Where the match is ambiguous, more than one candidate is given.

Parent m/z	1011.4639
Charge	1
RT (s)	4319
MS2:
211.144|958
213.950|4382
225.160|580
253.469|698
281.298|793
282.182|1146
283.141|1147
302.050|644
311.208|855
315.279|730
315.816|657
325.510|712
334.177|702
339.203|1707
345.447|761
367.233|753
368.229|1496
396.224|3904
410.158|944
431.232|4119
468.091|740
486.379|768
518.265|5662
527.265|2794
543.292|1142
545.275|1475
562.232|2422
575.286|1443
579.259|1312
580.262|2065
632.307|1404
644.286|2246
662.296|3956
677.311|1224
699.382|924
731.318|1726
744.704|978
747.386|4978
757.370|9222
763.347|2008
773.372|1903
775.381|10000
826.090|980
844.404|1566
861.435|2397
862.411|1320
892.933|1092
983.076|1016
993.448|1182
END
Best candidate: FTMGGPAISM [99%]
Modifications: none
Elemental formula: C44H70N10O13S2
Calculated monoisotopic mass: 1010.4565 Da
Mass error: +0.1 ppm
Bonds covered: 7 of 9
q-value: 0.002
Source protein: Histone-arginine methyltransferase CARM1 (CARM1, Q86X55)
Species: Homo sapiens
Fragment matches: {"y5": 518.265, "y6": 575.286, "y7": 632.307, "y8": 763.347, "b7": 662.296, "b8": 775.381, "b9": 862.411, "b7-H2O": 644.286, "b8-H2O": 757.370, "b9-H2O": 844.404, "a8": 747.386, "precursor-H2O": 993.448, "internal PAI": 282.182, "internal GGPA": 283.141, "internal GPAI": 339.203}

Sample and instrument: Organisms in this study: Homo sapiens and Human immunodeficiency virus 1. HLA class I-peptide complexes immunoprecipitated with W6/32 from infected cells, acid-eluted, RP-HPLC pre-fractionated into odd/even pools; nanoLC C18 60 min gradient, Q Exactive HF-X DDA, HCD. Recorded for this sample: strain: CD4.221-C*12:02; material: B lymphoblastoid cells; treatment: HIV-1 NL4-3 PolV472A infection; genotype: virus Pol V472A mutant; time: 3 days post infection; extract: HLA class I peptides (W6/32 immunoprecipitation); fraction: odd fraction pool. The workflow contained no protease digestion step.